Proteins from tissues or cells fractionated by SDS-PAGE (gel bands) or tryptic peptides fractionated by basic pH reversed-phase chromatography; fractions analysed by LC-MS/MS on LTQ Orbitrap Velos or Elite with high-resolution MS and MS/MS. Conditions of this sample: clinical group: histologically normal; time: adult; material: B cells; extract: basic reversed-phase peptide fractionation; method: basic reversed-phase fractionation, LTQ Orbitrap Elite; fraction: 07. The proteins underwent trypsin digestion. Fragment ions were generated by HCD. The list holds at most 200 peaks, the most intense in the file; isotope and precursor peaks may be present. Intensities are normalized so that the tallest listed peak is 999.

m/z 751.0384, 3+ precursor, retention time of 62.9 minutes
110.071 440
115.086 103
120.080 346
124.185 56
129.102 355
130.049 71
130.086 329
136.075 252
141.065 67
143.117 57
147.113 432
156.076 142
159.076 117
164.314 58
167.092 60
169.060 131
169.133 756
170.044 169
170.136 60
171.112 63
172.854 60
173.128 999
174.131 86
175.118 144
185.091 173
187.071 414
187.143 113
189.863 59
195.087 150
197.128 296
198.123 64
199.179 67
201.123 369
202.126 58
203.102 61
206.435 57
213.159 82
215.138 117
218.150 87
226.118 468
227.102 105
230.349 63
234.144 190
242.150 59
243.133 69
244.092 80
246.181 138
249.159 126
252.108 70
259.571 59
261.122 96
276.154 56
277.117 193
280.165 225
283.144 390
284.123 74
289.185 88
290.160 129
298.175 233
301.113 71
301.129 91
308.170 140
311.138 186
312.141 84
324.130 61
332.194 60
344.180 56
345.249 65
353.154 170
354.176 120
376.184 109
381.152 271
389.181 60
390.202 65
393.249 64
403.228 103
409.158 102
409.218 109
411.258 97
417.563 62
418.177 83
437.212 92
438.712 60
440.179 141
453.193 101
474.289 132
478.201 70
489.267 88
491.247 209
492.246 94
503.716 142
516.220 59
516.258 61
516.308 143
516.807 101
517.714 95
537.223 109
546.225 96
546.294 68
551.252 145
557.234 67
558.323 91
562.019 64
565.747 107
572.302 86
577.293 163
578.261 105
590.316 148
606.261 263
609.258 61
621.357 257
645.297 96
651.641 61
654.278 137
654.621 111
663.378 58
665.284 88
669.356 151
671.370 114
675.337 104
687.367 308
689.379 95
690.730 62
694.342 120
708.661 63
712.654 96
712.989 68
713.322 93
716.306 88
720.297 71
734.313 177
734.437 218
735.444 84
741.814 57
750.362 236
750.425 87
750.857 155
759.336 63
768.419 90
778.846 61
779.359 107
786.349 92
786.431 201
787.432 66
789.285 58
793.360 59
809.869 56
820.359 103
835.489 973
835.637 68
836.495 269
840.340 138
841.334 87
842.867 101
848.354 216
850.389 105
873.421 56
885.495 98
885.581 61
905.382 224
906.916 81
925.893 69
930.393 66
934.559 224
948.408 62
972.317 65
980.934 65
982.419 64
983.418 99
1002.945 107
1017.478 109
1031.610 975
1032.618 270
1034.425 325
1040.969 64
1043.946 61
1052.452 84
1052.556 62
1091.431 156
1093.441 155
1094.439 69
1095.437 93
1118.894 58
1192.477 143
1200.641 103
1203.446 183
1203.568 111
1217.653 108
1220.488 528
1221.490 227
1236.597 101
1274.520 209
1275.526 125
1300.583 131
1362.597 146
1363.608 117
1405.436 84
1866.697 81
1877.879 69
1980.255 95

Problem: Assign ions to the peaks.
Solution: y3 2+ 173.128, y9 1031.610, y7 835.489, int(PV-CO) 169.133, b12 1220.488, int(PQ) 226.118, immonium H 110.071, y1 147.113, b2 187.071, int(VT) 201.123, y1-H2O 129.102, immonium F 120.080, y1-NH3 130.086, b10 1034.425, int(PVTLFE) 687.367, int(PV) 197.128, b4 381.152, y9 M+1 1032.618, y7 M+1 836.495, b6 606.261, y5 621.357, int(PVT) 298.175, b12 M+1 1221.490, int(PVT-H2O) 280.165, b9 905.382, y8 934.559, y6 734.437, b8 848.354, int(TLFE) 491.247, int(FE) 277.117, b12-NH3 1203.446, b7 734.313, a4 353.154, b2-NH3 170.044, b11 1091.431, int(GH) 195.087, y9 2+ 516.308, y2 246.181, int(PQQNGE) 654.278, y4 474.289, b2-H2O 169.060, int(PQQ) 354.176, int(TL) 215.138, a2 159.076, int(TL-CO) 187.143, int(FEV) 376.184, b11-H2O 2+ 537.223, int(EP) 227.102, y11-NH3 1200.641, y9 2+ M+1 516.807, b9 2+ 453.193, int(PVTL) 411.258, b11 2+ 546.225, b10 2+ 517.714, int(PVTLF) 558.323, b7-H2O 716.306, int(LFEV) 489.267, y6 M+1 735.444, b3 244.092, int(GEP) 284.123, int(NGE) 301.113, b5 478.201, y3 345.249, int(LFE) 390.202, int(PQ-CO) 198.123, b15 2+ 759.336, int(PV-CO) M+1 170.136, int(GH-CO) 167.092, int(VT) M+1 202.126

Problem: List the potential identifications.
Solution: AN(+0.98)GHPQQNGEGEPVTLFEVVK, 0.99

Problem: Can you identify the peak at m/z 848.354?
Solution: Peak at m/z 848.354, assigned b8: the first 8 residues (ANGHPQQN), charge 1+.

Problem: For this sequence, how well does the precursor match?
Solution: Calculated m/z 751.0378 implies an error of +0.8 ppm.